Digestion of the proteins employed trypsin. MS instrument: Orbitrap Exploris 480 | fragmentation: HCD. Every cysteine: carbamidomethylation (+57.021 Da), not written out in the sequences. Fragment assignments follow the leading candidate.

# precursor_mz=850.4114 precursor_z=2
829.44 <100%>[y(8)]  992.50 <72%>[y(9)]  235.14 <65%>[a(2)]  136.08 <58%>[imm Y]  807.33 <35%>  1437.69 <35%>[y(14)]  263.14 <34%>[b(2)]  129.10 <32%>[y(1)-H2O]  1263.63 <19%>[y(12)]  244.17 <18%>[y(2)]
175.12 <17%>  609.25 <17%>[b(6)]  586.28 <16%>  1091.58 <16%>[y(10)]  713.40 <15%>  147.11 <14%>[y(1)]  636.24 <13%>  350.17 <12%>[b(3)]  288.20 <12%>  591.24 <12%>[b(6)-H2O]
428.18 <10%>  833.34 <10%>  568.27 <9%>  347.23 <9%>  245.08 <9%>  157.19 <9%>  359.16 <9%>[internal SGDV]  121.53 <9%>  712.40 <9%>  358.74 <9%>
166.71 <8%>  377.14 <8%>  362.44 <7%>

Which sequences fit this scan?
VYSSGDVYPSSSNLPK
Est. probability: 99%
Other candidates: none

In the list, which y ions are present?
y1, y2, y8, y9, y10, y12 and y14.

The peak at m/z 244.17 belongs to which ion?
The identity of the m/z 244.17 peak is y(2): the last 2 residues (PK), charge 1+.

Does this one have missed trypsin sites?
Zero missed sites.

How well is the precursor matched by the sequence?
m/z calculated: 850.4123. Resulting error: -1.1 ppm.